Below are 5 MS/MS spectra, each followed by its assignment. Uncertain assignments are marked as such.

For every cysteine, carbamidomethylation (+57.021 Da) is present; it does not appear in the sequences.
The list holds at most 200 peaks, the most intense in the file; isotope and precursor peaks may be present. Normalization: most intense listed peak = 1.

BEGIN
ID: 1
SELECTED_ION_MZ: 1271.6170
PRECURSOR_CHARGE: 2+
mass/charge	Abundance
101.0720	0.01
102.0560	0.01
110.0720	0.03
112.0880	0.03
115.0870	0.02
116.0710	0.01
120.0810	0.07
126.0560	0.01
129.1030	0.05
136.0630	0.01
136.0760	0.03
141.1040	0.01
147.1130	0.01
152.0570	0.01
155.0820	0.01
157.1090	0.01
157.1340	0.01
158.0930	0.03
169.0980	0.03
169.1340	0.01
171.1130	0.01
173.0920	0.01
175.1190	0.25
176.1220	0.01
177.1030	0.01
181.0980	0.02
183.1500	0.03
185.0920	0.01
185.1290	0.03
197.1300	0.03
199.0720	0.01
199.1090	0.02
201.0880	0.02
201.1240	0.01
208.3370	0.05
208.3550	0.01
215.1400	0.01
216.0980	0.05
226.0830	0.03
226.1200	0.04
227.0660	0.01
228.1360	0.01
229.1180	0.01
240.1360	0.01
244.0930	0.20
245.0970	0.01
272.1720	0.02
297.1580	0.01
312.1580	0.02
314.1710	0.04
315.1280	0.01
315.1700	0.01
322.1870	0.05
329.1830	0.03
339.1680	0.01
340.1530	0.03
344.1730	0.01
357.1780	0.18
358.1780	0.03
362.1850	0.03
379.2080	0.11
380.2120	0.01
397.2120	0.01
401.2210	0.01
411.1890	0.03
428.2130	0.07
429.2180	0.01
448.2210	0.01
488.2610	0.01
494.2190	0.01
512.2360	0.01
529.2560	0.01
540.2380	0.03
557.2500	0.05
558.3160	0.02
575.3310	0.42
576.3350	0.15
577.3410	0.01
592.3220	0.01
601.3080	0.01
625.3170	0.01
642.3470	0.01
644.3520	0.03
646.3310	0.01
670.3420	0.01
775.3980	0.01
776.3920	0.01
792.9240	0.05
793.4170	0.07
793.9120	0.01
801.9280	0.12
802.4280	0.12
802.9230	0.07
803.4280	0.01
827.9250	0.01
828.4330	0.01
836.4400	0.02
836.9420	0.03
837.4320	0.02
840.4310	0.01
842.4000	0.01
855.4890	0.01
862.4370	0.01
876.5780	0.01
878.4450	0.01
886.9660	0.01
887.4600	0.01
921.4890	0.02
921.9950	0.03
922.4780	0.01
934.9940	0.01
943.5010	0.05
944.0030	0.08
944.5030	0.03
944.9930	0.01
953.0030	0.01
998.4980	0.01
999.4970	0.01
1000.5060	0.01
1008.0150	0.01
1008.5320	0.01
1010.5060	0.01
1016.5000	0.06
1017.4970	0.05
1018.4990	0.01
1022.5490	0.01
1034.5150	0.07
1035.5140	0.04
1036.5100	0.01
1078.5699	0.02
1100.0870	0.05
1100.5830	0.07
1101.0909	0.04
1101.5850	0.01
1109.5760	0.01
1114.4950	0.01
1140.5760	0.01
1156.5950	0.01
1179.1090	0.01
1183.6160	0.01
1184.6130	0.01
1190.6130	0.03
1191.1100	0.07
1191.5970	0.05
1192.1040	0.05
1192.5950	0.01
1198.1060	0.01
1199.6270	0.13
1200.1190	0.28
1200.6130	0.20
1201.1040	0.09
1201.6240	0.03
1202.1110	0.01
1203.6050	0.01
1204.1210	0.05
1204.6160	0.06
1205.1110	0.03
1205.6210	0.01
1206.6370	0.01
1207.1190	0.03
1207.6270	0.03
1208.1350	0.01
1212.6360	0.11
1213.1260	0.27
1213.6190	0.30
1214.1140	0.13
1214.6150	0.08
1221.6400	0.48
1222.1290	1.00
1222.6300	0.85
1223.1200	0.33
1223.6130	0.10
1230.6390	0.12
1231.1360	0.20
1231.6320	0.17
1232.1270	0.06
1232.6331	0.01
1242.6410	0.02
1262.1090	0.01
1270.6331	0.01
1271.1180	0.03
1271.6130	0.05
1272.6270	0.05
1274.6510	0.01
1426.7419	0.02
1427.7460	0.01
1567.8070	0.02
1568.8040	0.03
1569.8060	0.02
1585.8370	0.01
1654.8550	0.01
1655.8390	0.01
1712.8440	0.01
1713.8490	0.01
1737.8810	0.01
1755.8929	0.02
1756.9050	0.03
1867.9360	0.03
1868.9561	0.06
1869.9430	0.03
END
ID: NELAELTS[Phospho]PTLTRPGSMSPVGFR with an M+2 precursor
Est. probability: 0.60
Lower-ranked matches: NELAELTSPTLTRPGSMS[Phospho]PVGFR with an M+2 precursor 0.30
The doubt is over which residue is modified.
Protein: Uncharacterized protein (NCU07192, Q1K5V2) | Residues: 511-533 | Observed mass: 2541.219 Da (M+2 peak)
Assigned peaks (top candidate): 175.1190 = y(1), 322.1870 = y(2), 379.2080 = y(3), 575.3310 = y(5), 793.4170 = y(7), 1034.5150 = y(10), 1190.6130 = y(11), 646.3310 = y(12)++, 801.9280 = y(15)++, 244.0930 = b(2), 357.1780 = b(3), 428.2130 = b(4), 557.2500 = b(5), 670.3420 = b(6), 157.1090 = y(1)-H2O, 158.0930 = y(1)-NH3, 362.1850 = y(3)-NH3, 644.3520 = y(6)-H2O, 775.3980 = y(7)-H2O, 862.4370 = y(8)-H2O, 1016.5000 = y(10)-H2O, 1274.6510 = y(12)-NH3, 1585.8370 = y(15)-NH3, 792.9240 = y(15)-H2O++, 836.4400 = y(16)-H3PO4++, 886.9660 = y(17)-H3PO4++, 943.5010 = y(18)-H3PO4++, 1008.0150 = y(19)-H3PO4++, 1100.0870 = y(21)-H3PO4++, 1140.5760 = y(21)-NH3++, 226.0830 = b(2)-H2O, 227.0660 = b(2)-NH3, 339.1680 = b(3)-H2O, 340.1530 = b(3)-NH3, 411.1890 = b(4)-NH3, 540.2380 = b(5)-NH3, 1867.9360 = b(18)-H3PO4, 216.0980 = a(2), 329.1830 = a(3), 642.3470 = a(6), 1221.6400 = parent-H3PO4++, 1262.1090 = parent-NH3++, 155.0820 = internal PG, 157.1340 = internal LA-CO, 169.1340 = internal PV-CO, 171.1130 = internal PT-CO, 173.0920 = internal AE-CO, 181.0980 = internal PT-H2O, 185.0920 = internal SP, 185.1290 = internal LA, 197.1300 = internal PV, 199.1090 = internal PT, 201.0880 = internal AE, 215.1400 = internal LT, 314.1710 = internal ELA, 401.2210 = internal PVGF, 102.0560 = immonium E, 112.0880 = immonium R-NH3, 120.0810 = immonium F, 176.1220 = y(1) 13C, 245.0970 = b(2) 13C, 358.1780 = b(3) 13C, 380.2120 = y(3) 13C, 429.2180 = b(4) 13C, 576.3350 = y(5) 13C, 577.3410 = y(5) 13C2, 802.4280 = y(15)++ 13C, 802.9230 = y(15)++ 13C2, 803.4280 = y(15)++ 13C3, 836.9420 = y(16)-H3PO4++ 13C, 887.4600 = y(17)-H3PO4++ 13C, 944.0030 = y(18)-H3PO4++ 13C, 944.5030 = y(18)-H3PO4++ 13C2, 1017.4970 = y(10)-H2O 13C, 1018.4990 = y(10)-H2O 13C2, 1035.5140 = y(10) 13C, 1036.5100 = y(10) 13C2, 1100.5830 = y(21)-H3PO4++ 13C, 1101.0909 = y(21)-H3PO4++ 13C2, 1101.5850 = y(21)-H3PO4++ 13C3

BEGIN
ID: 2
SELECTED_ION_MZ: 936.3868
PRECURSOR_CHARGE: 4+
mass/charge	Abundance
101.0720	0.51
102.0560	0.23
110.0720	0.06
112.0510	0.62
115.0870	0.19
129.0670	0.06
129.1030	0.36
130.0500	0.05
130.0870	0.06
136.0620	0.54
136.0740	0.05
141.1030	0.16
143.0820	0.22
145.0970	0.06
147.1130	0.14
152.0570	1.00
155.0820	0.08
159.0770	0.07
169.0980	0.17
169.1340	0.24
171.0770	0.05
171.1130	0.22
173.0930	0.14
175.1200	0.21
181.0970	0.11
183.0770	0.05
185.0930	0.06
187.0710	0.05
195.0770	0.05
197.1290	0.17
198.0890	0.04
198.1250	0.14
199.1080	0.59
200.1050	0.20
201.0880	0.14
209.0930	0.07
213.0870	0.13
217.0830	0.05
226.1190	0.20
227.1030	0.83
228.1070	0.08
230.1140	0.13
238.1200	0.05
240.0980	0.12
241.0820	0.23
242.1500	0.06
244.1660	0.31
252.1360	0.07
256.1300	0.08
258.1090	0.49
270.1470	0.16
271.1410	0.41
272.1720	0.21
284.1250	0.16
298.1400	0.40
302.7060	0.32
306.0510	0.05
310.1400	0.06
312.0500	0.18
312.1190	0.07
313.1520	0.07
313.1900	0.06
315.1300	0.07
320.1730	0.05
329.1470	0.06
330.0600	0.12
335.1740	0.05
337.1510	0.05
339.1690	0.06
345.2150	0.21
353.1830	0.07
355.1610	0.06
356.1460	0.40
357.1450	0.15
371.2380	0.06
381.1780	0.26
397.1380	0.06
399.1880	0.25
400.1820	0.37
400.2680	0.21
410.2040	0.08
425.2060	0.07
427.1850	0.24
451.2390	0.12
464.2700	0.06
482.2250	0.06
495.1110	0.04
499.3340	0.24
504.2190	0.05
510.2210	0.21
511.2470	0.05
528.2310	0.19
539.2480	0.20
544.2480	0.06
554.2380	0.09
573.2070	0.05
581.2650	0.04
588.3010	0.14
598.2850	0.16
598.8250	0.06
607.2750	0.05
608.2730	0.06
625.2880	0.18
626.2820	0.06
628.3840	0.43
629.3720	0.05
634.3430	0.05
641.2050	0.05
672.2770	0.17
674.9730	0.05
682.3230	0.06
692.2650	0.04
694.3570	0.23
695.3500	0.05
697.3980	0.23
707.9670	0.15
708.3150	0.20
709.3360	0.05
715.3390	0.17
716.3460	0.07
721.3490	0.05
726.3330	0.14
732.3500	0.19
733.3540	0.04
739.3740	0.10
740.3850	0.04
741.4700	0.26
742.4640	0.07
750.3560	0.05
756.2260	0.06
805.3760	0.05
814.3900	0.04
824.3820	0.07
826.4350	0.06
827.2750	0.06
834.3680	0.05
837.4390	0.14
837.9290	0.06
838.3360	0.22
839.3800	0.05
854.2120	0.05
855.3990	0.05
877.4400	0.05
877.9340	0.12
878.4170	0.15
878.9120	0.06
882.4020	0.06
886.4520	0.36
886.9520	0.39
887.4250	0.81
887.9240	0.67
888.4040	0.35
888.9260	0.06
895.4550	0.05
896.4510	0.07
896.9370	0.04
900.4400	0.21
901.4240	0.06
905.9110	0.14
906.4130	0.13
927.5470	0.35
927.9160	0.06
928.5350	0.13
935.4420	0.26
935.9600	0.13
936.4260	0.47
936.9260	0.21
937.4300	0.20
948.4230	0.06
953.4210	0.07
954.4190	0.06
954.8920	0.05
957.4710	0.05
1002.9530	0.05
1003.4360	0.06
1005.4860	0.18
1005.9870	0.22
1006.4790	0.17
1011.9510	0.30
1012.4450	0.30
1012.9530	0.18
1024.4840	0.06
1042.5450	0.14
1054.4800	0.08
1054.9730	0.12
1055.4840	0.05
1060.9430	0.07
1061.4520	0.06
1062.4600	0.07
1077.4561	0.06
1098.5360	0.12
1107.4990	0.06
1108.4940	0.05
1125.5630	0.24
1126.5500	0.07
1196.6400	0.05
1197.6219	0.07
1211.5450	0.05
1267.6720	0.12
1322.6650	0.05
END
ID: AAQEPTPEEAT[Phospho]PEAT[Phospho]PDSDEDDAATDGEIEVRPK with an M+1 precursor
Est. probability: 0.40
Lower-ranked matches: AAQEPTPEEAT[Phospho]PEATPDS[Phospho]DEDDAATDGEIEVRPK with an M+1 precursor 0.15; AAQEPTPEEATPEAT[Phospho]PDS[Phospho]DEDDAATDGEIEVRPK with an M+1 precursor 0.15; AAQEPTPEEATPEATPDS[Phospho]DEDDAAT[Phospho]DGEIEVRPK with an M+1 precursor 0.10
The doubt is over which residue is modified.
Observed mass: 3741.518 Da (M+1 peak)
Assigned peaks (top candidate): 147.1130 = y(1), 244.1660 = y(2), 400.2680 = y(3), 499.3340 = y(4), 628.3840 = y(5), 741.4700 = y(6), 371.2380 = y(6)++, 464.2700 = y(8)++, 1042.5450 = y(9), 143.0820 = b(2), 271.1410 = b(3), 400.1820 = b(4), 598.2850 = b(6), 824.3820 = b(8), 953.4210 = b(9), 129.1030 = y(1)-H2O, 130.0870 = y(1)-NH3, 1196.6400 = y(11)-H2O, 1197.6219 = y(11)-NH3, 598.8250 = y(11)-H2O++, 1267.6720 = y(12)-H2O, 634.3430 = y(12)-H2O++, 581.2650 = b(6)-NH3, 1107.4990 = b(11)-H3PO4, 115.0870 = a(2), 101.0720 = immonium Q, 102.0560 = immonium E, 954.4190 = b(9) 13C, 1108.4940 = b(11)-H3PO4 13C

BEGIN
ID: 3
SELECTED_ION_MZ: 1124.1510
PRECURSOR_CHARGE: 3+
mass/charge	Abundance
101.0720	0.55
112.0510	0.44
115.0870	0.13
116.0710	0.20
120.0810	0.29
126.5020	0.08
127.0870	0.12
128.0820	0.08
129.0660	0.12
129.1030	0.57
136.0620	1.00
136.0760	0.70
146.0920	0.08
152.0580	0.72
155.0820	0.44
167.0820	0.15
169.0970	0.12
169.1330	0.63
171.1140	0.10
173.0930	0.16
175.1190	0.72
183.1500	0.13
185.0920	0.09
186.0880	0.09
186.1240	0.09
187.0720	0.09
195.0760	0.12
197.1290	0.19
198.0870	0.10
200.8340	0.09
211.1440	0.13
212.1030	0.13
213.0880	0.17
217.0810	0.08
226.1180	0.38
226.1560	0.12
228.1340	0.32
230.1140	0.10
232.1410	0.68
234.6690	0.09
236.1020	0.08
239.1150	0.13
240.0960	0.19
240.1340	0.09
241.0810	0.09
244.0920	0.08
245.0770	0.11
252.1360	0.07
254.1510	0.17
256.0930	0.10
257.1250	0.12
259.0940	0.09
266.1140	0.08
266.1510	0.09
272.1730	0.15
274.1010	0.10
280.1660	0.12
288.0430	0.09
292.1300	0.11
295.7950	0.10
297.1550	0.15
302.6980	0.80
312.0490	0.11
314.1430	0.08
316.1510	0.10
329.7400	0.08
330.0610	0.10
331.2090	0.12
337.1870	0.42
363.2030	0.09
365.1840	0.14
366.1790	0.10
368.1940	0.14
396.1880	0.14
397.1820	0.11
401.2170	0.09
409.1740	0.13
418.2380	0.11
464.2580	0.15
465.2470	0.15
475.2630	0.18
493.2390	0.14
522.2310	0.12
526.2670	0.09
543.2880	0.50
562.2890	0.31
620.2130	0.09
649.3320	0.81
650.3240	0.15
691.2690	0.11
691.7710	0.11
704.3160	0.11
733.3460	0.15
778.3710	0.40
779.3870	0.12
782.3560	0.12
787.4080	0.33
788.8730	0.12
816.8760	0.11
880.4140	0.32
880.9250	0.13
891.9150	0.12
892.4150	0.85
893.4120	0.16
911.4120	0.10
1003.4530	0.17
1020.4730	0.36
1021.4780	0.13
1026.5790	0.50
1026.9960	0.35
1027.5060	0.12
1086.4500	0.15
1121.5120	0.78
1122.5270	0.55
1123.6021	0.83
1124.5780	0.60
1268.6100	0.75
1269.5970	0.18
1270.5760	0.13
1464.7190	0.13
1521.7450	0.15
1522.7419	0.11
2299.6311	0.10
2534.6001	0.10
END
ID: ADSYQGS[Phospho]PTQS[Phospho]PIVQQGPVFTQNESSGSVGR with an M+2 precursor
Est. probability: 0.75
Lower-ranked matches: ADSYQGS[Phospho]PT[Phospho]QSPIVQQGPVFTQNESSGSVGR with an M+2 precursor 0.10; ADSYQGSPT[Phospho]QS[Phospho]PIVQQGPVFTQNESSGSVGR with an M+2 precursor 0.05; ADS[Phospho]YQGSPTQS[Phospho]PIVQQGPVFTQNESSGSVGR with an M+2 precursor 0.05
The doubt is over which residue is modified.
Protein: Cell polarity protein (NCU00622, Q7SI30) | Residues: 580-610 | Observed mass: 3369.431 Da (M+2 peak)
Assigned peaks (top candidate): 175.1190 = y(1), 232.1410 = y(2), 331.2090 = y(3), 418.2380 = y(4), 475.2630 = y(5), 562.2890 = y(6), 649.3320 = y(7), 778.3710 = y(8), 892.4150 = y(9), 1020.4730 = y(10), 1121.5120 = y(11), 1268.6100 = y(12), 1464.7190 = y(14), 1521.7450 = y(15), 187.0720 = b(2), 274.1010 = b(3), 401.2170 = y(4)-NH3, 1003.4530 = y(10)-NH3, 816.8760 = y(16)-NH3++, 880.4140 = y(17)-H2O++, 256.0930 = b(3)-H2O, 691.2690 = b(7)-H3PO4, 254.1510 = internal GPV, 101.0720 = immonium Q, 120.0810 = immonium F, 136.0760 = immonium Y, 893.4120 = y(9) 13C, 1021.4780 = y(10) 13C, 1522.7419 = y(15) 13C

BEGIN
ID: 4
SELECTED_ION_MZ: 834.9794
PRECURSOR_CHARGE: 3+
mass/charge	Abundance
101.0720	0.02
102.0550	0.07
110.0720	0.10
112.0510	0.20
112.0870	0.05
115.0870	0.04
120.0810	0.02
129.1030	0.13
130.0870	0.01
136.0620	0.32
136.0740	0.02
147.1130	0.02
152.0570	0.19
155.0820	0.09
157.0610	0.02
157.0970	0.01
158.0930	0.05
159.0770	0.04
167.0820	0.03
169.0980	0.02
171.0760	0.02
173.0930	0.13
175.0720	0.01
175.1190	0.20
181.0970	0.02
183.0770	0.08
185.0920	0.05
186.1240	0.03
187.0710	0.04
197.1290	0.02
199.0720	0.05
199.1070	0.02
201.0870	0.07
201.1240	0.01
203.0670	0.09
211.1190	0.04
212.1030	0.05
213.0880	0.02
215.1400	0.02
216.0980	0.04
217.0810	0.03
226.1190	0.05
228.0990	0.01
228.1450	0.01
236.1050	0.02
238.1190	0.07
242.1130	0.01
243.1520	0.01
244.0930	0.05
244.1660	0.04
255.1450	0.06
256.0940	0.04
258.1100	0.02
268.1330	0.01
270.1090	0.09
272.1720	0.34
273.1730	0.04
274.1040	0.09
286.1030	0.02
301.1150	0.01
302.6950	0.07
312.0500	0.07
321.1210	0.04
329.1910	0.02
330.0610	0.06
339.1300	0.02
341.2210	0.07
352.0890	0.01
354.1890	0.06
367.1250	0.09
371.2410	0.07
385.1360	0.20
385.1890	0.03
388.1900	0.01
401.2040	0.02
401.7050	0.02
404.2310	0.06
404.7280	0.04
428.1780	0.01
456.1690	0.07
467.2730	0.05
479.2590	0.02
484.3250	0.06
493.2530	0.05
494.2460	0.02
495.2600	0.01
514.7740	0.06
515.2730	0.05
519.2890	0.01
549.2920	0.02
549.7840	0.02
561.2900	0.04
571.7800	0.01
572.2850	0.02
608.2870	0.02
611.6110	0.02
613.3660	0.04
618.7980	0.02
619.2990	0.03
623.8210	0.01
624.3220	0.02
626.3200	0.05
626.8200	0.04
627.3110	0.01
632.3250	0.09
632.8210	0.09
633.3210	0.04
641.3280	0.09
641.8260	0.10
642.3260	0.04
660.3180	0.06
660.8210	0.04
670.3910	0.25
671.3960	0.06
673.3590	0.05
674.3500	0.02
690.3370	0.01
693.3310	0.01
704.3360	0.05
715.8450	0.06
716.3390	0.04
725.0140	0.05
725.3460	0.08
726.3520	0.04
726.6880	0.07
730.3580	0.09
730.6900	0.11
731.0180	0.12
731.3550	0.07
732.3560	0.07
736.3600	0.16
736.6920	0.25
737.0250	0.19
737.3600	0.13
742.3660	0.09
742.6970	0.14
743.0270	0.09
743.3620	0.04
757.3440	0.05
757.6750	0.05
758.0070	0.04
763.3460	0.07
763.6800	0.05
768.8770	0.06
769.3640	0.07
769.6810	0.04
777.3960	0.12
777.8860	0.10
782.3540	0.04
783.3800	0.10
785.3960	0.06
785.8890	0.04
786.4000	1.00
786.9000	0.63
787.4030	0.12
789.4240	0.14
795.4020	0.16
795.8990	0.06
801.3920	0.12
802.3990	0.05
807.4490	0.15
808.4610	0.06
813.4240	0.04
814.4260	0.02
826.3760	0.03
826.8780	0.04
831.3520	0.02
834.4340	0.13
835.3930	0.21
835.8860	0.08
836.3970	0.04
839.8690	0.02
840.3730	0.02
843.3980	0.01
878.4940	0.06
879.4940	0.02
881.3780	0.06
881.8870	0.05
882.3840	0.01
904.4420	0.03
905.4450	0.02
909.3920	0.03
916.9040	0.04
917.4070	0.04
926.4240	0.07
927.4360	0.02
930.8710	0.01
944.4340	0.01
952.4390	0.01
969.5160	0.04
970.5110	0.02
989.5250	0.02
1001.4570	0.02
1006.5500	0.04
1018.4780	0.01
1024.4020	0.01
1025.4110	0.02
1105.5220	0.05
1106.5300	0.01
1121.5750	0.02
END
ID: EASDAAT[Phospho]DDET[Phospho]DDQAHGELVPR with an M+1 precursor
Est. probability: 0.55
Lower-ranked matches: EAS[Phospho]DAATDDET[Phospho]DDQAHGELVPR with an M+1 precursor 0.40
The doubt is over which residue is modified.
Protein: Sorting nexin-41 (vsp-6, Q7SB54) | Residues: 69-90 | Observed mass: 2501.916 Da (M+1 peak)
Assigned peaks (top candidate): 175.1190 = y(1), 272.1720 = y(2), 371.2410 = y(3), 186.1240 = y(3)++, 484.3250 = y(4), 613.3660 = y(5), 670.3910 = y(6), 807.4490 = y(7), 404.2310 = y(7)++, 878.4940 = y(8), 1006.5500 = y(9), 1121.5750 = y(10), 561.2900 = y(10)++, 618.7980 = y(11)++, 831.3520 = y(14)++, 201.0870 = b(2), 158.0930 = y(1)-NH3, 255.1450 = y(2)-NH3, 989.5250 = y(9)-NH3, 495.2600 = y(9)-NH3++, 660.3180 = y(12)-H3PO4++, 782.3540 = y(14)-H3PO4++, 839.8690 = y(15)-H3PO4++, 183.0770 = b(2)-H2O, 270.1090 = b(3)-H2O, 385.1360 = b(4)-H2O, 456.1690 = b(5)-H2O, 102.0550 = a(1), 173.0930 = a(2), 256.0940 = internal ASD-H2O, 258.1100 = internal DAA, 274.1040 = internal ASD, 101.0720 = immonium Q, 110.0720 = immonium H, 112.0870 = immonium R-NH3, 273.1730 = y(2) 13C, 619.2990 = y(11)++ 13C, 660.8210 = y(12)-H3PO4++ 13C, 671.3960 = y(6) 13C, 840.3730 = y(15)-H3PO4++ 13C, 879.4940 = y(8) 13C

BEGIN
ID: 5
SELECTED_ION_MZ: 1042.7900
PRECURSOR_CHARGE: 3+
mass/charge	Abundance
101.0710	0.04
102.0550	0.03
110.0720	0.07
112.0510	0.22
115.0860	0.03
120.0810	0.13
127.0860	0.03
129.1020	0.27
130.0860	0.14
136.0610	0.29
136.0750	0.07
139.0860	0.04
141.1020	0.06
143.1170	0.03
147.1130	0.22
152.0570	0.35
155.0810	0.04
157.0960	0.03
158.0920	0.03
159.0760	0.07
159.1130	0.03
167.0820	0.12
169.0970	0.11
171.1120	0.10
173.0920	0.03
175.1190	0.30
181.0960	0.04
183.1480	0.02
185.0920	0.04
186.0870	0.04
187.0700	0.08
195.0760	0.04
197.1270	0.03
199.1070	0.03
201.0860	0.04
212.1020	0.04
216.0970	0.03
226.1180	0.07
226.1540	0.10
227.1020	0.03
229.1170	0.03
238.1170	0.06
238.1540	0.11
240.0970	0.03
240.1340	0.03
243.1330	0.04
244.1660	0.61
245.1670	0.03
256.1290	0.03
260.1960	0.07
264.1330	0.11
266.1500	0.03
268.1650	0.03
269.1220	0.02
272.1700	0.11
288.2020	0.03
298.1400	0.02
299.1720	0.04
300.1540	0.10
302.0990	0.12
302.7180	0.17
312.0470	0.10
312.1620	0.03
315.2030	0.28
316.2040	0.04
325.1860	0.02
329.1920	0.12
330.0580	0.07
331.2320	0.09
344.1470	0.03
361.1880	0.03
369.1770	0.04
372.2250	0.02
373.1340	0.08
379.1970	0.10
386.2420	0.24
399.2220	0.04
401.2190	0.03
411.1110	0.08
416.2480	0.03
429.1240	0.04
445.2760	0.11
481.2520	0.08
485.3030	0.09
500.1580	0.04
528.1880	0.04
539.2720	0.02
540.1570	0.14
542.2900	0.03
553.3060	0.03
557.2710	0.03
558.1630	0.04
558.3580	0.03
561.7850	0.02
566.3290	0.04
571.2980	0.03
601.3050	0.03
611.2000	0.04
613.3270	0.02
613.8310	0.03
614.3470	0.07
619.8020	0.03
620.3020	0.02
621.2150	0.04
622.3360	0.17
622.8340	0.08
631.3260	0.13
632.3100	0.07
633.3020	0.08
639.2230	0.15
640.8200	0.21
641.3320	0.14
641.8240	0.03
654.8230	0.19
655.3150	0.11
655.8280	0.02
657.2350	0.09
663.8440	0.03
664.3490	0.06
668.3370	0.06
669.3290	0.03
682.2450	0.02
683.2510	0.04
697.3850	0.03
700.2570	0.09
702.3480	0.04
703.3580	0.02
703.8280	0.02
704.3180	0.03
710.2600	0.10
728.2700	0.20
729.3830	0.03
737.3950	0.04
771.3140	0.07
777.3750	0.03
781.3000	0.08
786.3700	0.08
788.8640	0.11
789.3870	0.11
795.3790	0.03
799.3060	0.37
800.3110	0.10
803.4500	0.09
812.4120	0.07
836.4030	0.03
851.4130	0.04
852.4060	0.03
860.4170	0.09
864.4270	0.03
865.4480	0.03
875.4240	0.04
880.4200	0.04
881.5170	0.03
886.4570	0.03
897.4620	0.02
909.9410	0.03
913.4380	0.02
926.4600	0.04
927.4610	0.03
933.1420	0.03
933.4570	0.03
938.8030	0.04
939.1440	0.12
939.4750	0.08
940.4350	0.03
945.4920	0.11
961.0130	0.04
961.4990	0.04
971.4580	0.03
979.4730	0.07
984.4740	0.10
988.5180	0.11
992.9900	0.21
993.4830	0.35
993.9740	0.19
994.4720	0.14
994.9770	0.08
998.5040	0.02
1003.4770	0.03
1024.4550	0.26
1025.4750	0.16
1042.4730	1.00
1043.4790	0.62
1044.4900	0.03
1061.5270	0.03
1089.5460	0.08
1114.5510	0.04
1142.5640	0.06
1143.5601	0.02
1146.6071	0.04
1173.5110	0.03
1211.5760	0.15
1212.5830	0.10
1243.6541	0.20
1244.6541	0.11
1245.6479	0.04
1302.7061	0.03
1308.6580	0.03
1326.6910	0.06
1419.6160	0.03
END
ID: ASPS[Phospho]RPNSTYVS[Phospho]PPT[Phospho]TPGTGQSSAINALK
Est. probability: 0.55
Lower-ranked matches: ASPSRPNS[Phospho]TYVS[Phospho]PPT[Phospho]TPGTGQSSAINALK 0.20
The doubt is over which residue is modified.
Observed mass: 3125.348 Da
Assigned peaks (top candidate): 147.1130 = y(1), 260.1960 = y(2), 331.2320 = y(3), 445.2760 = y(4), 558.3580 = y(5), 315.2030 = y(6)++, 803.4500 = y(8), 1146.6071 = y(12), 1243.6541 = y(13), 622.3360 = y(13)++, 860.4170 = y(17)++, 159.0760 = b(2), 256.1290 = b(3), 129.1020 = y(1)-H2O, 130.0860 = y(1)-NH3, 613.3270 = y(13)-H2O++, 613.8310 = y(13)-NH3++, 1326.6910 = y(14)-H2O, 663.8440 = y(14)-H2O++, 664.3490 = y(14)-NH3++, 851.4130 = y(17)-H2O++, 238.1170 = b(3)-H2O, 481.2520 = b(5)-H3PO4, 880.4200 = b(9)-H3PO4, 1142.5640 = b(11)-H3PO4, 101.0710 = immonium Q, 136.0750 = immonium Y, 622.8340 = y(13)++ 13C, 1143.5601 = b(11)-H3PO4 13C, 1244.6541 = y(13) 13C, 1245.6479 = y(13) 13C2

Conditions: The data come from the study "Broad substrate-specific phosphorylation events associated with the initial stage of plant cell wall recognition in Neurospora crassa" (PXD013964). The sample analysed here came from Neurospora crassa. For digestion, trypsin was used. MS instrument: Q Exactive.